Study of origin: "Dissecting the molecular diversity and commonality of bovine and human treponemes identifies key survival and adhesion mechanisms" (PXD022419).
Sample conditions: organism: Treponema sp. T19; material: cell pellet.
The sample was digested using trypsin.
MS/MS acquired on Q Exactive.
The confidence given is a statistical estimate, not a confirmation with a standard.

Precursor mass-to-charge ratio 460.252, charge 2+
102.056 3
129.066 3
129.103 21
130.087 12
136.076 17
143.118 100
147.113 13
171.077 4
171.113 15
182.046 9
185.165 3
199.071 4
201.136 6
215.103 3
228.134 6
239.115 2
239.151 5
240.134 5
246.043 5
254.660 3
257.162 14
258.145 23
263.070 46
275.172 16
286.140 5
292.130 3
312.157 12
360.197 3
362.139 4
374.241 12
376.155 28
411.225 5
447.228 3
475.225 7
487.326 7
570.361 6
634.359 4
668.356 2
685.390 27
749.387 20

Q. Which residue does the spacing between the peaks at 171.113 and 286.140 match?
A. The match is aspartate (D): gap 115.027, residue mass 115.027.

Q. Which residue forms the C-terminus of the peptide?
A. K, lysine.

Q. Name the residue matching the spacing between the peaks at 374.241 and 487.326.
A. Measured gap 113.085 versus residue mass 113.084: a match to leucine or isoleucine (L/I).

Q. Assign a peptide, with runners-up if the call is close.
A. AVDM(ox)LVQK
Conf.: near certain, 99%
Alternatives: nothing close

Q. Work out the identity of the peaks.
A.
m/z 147.11: y_1
m/z 275.17: y_2
m/z 374.24: y_3
m/z 487.33: y_4
m/z 634.36: y_5
m/z 749.39: y_6
m/z 171.11: b_2
m/z 286.14: b_3
m/z 129.10: y_1-H2O
m/z 130.09: y_1-NH3
m/z 257.16: y_2-H2O
m/z 570.36: y_5-CH4SO
m/z 685.39: y_6-CH4SO
m/z 143.12: a_2
m/z 258.15: a_3
m/z 215.10: int(VD)
m/z 228.13: int(VQ)
m/z 263.07: int(DM(ox))
m/z 360.20: int(M(ox)LV)
m/z 362.14: int(VDM(ox))
m/z 376.16: int(DM(ox)L)
m/z 475.23: int(VDM(ox)L)

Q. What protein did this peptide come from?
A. Glycine/betaine/sarcosine/D-proline reductase family selenoprotein B (HMPREF9195_00486, A0AA87TFR0, Treponema medium), residues 187 to 194.